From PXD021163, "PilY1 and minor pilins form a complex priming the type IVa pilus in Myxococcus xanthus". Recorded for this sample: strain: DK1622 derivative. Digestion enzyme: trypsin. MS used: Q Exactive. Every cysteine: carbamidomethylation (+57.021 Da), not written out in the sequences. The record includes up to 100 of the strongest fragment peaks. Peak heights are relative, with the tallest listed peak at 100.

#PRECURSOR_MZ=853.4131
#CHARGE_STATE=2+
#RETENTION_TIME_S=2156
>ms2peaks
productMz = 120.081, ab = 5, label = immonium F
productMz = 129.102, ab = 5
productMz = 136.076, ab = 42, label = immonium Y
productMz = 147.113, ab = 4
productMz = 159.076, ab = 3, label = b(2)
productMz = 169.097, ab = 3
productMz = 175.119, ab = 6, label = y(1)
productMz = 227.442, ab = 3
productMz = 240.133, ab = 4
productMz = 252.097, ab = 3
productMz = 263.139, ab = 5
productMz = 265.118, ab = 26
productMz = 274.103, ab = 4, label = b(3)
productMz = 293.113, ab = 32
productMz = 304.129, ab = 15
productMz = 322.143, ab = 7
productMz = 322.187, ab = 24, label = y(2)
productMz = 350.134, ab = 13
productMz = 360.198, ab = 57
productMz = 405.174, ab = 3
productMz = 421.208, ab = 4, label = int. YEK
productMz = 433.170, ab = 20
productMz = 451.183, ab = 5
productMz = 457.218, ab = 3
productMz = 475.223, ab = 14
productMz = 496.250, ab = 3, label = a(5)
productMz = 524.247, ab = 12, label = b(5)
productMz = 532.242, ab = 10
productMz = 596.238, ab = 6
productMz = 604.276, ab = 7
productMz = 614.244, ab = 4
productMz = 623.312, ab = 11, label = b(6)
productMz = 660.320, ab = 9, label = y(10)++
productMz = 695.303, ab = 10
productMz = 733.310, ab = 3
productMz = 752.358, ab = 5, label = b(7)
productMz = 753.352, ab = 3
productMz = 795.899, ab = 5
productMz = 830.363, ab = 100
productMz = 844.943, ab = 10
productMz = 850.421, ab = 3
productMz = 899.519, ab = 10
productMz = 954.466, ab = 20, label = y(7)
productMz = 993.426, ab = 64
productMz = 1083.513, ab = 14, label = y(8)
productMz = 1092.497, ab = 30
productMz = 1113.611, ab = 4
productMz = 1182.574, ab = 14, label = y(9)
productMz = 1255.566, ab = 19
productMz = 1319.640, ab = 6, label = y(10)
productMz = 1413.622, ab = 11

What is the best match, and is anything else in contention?
ASDIHVEPYEKDFR, probability 99%
Likely interfering peptide: YEGTYVYPEEDGGAR, 2+, precursor 853.37. Ions: b(2) 293.113, b(3) 350.134, y(4) 360.198, b(4) 451.183, y(5) 475.223, b(5) 614.244, y(7) 733.310, y(8) 830.363, y(9) 993.426, y(10) 1092.497, y(11) 1255.566, y(13) 1413.622